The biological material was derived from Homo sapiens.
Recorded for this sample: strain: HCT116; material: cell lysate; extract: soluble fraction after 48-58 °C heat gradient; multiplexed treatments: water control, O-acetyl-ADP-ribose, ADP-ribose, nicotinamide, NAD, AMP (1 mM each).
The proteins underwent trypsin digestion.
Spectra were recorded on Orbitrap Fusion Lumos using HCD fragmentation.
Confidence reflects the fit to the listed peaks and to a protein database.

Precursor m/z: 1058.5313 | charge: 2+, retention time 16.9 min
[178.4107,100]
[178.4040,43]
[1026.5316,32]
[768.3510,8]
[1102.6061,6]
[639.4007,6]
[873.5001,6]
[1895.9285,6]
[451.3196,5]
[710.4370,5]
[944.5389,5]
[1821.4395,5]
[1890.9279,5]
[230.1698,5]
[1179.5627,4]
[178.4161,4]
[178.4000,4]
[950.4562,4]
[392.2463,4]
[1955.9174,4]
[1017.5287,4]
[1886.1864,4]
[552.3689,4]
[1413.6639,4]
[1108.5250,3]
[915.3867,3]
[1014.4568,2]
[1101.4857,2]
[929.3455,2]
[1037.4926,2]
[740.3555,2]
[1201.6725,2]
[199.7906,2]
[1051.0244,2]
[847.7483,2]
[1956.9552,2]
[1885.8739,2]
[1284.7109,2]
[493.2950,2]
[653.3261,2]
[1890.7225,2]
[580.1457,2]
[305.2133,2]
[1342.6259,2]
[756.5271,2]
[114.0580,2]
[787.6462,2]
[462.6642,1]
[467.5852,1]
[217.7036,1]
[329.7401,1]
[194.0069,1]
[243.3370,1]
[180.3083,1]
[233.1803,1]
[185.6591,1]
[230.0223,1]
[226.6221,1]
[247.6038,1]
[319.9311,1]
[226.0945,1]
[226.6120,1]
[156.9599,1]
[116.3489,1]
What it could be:
1. (tmtpro)-STC(cam)DM(ox)VSAAYASTK(tmtpro)	99%
PTMs: a TMTpro tag on the N-terminus, carbamidomethylation on C3, oxidation on M5 and a TMTpro tag on K14
Mass error: +0.3 ppm
Matched intensity: 35%
Bonds covered: 13 of 13
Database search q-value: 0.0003
Taxon: Homo sapiens
Order not fixed by the main ion series: none
Peak identities:
305.2133: cleaved tag
392.2463: b1+
451.3196: y1+
493.2950: b2+
552.3689: y2+
639.4007: y3+
653.3261: b3+
710.4370: y4+
740.3555: a4+
768.3510: b4+
873.5001: y5+
915.3867: b5+
944.5389: y6+
950.4562: b6-CH4SO+
1014.4568: b6+
1026.5316: p-CH4SO++
1037.4926: b7-CH4SO+
1101.4857: b7+
1102.6061: y8+
1108.5250: b8-CH4SO+
1179.5627: b9-CH4SO+
1201.6725: y9+
1284.7109: y10-CH4SO+
1342.6259: b10-CH4SO+
1413.6639: b11-CH4SO+